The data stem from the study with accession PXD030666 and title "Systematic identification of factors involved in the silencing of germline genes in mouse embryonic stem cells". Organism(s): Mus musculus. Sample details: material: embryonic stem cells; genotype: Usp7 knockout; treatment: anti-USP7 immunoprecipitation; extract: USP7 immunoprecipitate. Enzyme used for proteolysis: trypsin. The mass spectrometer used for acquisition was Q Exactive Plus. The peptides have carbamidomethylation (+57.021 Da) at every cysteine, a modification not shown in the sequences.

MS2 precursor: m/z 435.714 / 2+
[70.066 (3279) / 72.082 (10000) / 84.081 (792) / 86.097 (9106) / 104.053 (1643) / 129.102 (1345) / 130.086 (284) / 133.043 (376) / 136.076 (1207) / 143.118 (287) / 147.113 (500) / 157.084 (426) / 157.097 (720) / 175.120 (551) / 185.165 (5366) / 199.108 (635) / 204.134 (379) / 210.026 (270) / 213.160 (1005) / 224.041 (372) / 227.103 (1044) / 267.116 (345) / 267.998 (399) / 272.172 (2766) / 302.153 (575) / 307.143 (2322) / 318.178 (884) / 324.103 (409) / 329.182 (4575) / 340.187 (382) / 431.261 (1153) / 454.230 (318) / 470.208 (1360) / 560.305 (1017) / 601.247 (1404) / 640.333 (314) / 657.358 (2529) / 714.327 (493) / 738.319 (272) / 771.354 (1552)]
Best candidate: VGIMYCK
Certainty: 0.99
Lower-ranked matches: -
Elemental formula: C38H63N9O10S2; Bonds covered: 6 of 6; Protein's organism: Mus musculus; Precursor neutral mass: 869.413 Da
Assignments:
| m/z | ion |
|---|---|
| 72.082 | Imm-V |
| 84.081 | Imm-K-NH3 |
| 86.097 | Imm-L/I |
| 104.053 | Imm-M |
| 129.102 | a2 |
| 130.086 | y1-NH3 |
| 133.043 | Imm-C(cam) |
| 136.076 | Imm-Y |
| 147.113 | y1 |
| 157.097 | b2 |
| 302.153 | GIM internal |
| 307.143 | y2 |
| 324.103 | YC internal |
| 470.208 | y3 |
| 601.247 | y4 |
| 714.327 | y5 |
| 771.354 | y6 |
Probably co-isolated: VIPELNGK (2+), giving y2 204.134, b2 213.160, y3 318.178, y4 431.261, y5 560.305, y6 657.358